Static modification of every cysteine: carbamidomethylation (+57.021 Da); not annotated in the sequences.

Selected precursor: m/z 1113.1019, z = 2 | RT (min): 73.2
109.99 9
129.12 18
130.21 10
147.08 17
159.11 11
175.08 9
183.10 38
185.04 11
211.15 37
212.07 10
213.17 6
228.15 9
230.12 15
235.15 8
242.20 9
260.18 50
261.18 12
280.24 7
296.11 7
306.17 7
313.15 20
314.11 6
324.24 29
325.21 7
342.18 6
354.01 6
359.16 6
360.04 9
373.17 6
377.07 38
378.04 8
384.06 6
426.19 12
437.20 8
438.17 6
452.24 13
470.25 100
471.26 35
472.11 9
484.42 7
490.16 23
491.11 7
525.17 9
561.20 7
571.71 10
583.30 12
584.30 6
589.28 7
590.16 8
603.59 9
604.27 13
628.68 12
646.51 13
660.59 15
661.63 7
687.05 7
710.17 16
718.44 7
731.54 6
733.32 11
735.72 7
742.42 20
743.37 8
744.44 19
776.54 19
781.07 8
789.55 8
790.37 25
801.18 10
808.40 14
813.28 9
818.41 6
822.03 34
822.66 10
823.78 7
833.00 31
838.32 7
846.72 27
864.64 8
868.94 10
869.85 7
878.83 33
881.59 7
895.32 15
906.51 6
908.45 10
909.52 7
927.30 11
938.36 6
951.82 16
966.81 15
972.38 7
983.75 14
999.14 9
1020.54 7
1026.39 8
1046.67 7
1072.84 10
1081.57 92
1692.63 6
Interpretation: NDM(+15.99)LVGGIRPHLYCLPILK
Match probability: 99%
Precursor mass error: +1.4 ppm
Intensity explained: 36%
Bond coverage: 12 of 18
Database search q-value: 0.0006
Order taken from the database: N1-D2, G7-R9, P10-L12, Y13-C14
What each peak is:
- y4, 470.25
- y2, 260.18
- b3, 377.07
- y4 isotope, 471.26
- b14++, 822.03
- b15++, 878.83
- y13++, 790.37
- b4, 490.16
- y1-H2O, 129.12
- y1, 147.08
- b2, 230.12
- y4-H2O, 452.24
- y5, 583.30
- y15++, 868.94
- b3-NH3, 360.04
- y2-H2O, 242.20
- imm. H, 109.99
- b3 isotope, 378.04
- b4 isotope, 491.11
- a5, 561.20
- b9, 972.38
- b5, 589.28
- b3-H2O, 359.16
- y7, 906.51
- y5 isotope, 584.30
- y3, 373.17

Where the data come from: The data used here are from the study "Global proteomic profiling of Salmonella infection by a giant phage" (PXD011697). Origin (species): Salmonella phage SPN3US. Conditions of this sample: material: cells; medium: M9CA medium with glucose. The peptides come from proteins digested with trypsin. Spectra from Orbitrap Fusion Lumos. Fragment tolerance: 0.5 m/z.